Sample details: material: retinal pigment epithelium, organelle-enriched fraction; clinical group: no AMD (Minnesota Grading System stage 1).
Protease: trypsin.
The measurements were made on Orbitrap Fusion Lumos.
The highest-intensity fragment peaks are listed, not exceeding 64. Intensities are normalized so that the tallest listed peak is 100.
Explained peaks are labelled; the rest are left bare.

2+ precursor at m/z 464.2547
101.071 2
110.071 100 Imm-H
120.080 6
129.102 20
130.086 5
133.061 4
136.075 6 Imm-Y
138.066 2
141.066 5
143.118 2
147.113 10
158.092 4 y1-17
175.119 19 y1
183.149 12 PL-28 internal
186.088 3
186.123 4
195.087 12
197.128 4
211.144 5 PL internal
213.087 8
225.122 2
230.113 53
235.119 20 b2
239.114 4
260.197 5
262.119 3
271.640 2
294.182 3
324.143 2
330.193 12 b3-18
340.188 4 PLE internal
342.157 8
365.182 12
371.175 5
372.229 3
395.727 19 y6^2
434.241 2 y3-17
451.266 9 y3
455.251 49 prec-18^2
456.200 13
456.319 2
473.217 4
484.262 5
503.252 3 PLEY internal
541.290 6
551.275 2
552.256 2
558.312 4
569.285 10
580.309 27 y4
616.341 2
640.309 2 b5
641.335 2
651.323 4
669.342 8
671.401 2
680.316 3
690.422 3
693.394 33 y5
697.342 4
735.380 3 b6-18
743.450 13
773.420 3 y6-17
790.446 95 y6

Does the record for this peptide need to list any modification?
No, nothing to report.

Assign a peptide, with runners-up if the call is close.
1. HPLEYLR | 99%

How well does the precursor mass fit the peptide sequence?
Since the calculated m/z is 464.2560, the error works out to -2.8 ppm.

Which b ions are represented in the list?
b2 and b5.

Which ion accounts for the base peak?
Peak m/z 110.071 -> Imm-H: the immonium ion of histidine.